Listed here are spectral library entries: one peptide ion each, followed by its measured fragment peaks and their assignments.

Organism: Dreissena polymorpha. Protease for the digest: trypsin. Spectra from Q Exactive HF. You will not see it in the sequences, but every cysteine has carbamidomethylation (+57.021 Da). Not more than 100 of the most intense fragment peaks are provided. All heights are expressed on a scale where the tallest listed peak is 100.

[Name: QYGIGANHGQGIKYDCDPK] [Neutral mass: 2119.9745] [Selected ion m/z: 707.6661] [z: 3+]
| ProductMz | rel_int [%] | Ion |
| ---: | ---: | ---: |
| 147.113 | 12 | y(1)+ |
| 202.086 | 4 |  |
| 209.129 | 3 |  |
| 213.132 | 3 |  |
| 219.113 | 4 |  |
| 226.083 | 2 |  |
| 226.155 | 17 | y(2)-H2O+ |
| 227.139 | 2 | y(2)-NH3+ |
| 243.108 | 1 | GAN internal |
| 244.166 | 100 | y(2)+ |
| 246.124 | 13 |  |
| 247.107 | 18 |  |
| 252.109 | 2 | NH internal |
| 264.134 | 16 | a(2)+ |
| 274.118 | 7 | b(2)-H2O+ |
| 275.101 | 8 | b(2)-NH3+ |
| 276.065 | 3 | DC internal |
| 279.097 | 1 | YD internal |
| 292.129 | 6 | b(2)+ |
| 331.138 | 4 | b(3)-H2O+ |
| 332.126 | 1 | b(3)-NH3+ |
| 349.150 | 6 | b(3)+ |
| 352.173 | 3 |  |
| 380.169 | 2 | GANH internal |
| 391.091 | 1 | DCD internal |
| 407.191 | 1 | KYD internal |
| 416.227 | 3 |  |
| 417.213 | 7 |  |
| 437.188 | 2 | NHGQ internal |
| 444.224 | 3 | b(4)-H2O+ |
| 445.211 | 3 | b(4)-NH3+ |
| 493.254 | 2 |  |
| 502.230 | 3 | b(5)-NH3+ |
| 504.738 | 1 | b(10)-H2O++ |
| 519.224 | 7 | y(4)+ |
| 522.278 | 1 |  |
| 533.247 | 4 | b(11)-H2O++ |
| 550.276 | 3 |  |
| 554.156 | 3 | YDCD internal |
| 565.251 | 4 |  |
| 572.283 | 2 | b(6)-H2O+ |
| 607.293 | 2 |  |
| 628.306 | 3 |  |
| 634.249 | 4 | y(5)+ |
| 682.249 | 10 |  |
| 686.325 | 4 | b(7)-H2O+ |
| 701.666 | 1 | prec-H2O+++ |
| 702.332 | 3 |  |
| 709.319 | 3 |  |
| 709.829 | 2 |  |
| 718.334 | 3 |  |
| 735.356 | 6 |  |
| 762.379 | 1 |  |
| 765.350 | 1 |  |
| 766.347 | 2 | y(13)++ |
| 792.881 | 2 | b(15)-H2O++ |
| 793.377 | 2 | b(15)-NH3++ |
| 793.863 | 3 |  |
| 797.312 | 7 | y(6)+ |
| 823.384 | 3 | b(8)-H2O+ |
| 830.380 | 6 | y(15)++ |
| 852.356 | 4 |  |
| 881.405 | 2 |  |
| 905.462 | 3 |  |
| 915.434 | 5 | y(17)++ |
| 922.401 | 3 |  |
| 925.407 | 6 | y(7)+ |
| 930.407 | 6 | b(17)-H2O++ |
| 963.405 | 1 |  |
| 1008.479 | 2 |  |
| 1009.456 | 3 | b(10)-NH3+ |
| 1037.440 | 7 |  |
| 1038.459 | 3 |  |
| 1066.470 | 5 | b(11)-NH3+ |
| 1095.512 | 4 | y(9)+ |
| 1141.540 | 2 |  |
| 1151.570 | 3 |  |
| 1162.541 | 1 |  |
| 1174.487 | 5 |  |
| 1178.580 | 3 |  |
| 1179.561 | 7 | b(12)-NH3+ |
| 1280.590 | 6 | y(11)+ |
| 1288.556 | 2 |  |
| 1399.577 | 2 |  |
| 1416.601 | 9 |  |
| 1569.694 | 1 |  |
| 1586.697 | 6 |  |
| 1749.736 | 1 |  |
END
Certainty: very high, 99%